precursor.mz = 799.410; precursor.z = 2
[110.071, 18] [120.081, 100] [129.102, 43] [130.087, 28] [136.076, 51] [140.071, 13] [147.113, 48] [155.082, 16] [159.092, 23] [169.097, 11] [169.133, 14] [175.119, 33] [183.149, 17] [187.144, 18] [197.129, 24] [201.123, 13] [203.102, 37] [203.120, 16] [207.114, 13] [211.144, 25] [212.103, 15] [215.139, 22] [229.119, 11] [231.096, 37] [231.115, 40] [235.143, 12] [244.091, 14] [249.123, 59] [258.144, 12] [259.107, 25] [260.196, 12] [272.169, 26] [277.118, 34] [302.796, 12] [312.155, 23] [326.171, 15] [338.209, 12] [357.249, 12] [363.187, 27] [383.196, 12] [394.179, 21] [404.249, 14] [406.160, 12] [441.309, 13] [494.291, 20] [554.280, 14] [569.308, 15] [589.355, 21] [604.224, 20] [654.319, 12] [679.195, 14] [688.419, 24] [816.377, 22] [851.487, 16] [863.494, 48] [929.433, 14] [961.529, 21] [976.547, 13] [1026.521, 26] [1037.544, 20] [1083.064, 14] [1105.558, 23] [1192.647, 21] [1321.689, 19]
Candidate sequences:
- [Acetyl]-SFEDTIAQGITFVK 40%
Peak annotations:
y(1) 147.113
y(4) 494.291
y(8) 863.494
y(11) 1192.647
y(12) 1321.689
b(2) 277.118
b(3) 406.160
y(1)-18 129.102
y(1)-17 130.087
b(2)-18 259.107
b(5)-18 604.224
a(2) 249.123
F immonium 120.081

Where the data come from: Derived from Mus musculus. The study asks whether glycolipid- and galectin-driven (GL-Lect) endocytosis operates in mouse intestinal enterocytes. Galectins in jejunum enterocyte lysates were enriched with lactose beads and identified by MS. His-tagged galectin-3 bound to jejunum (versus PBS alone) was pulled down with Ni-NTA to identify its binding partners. Conditions of this sample: strain: C57BL/6; material: jejunum enterocytes. Proteins were digested with trypsin. Note that fragmentation was by HCD.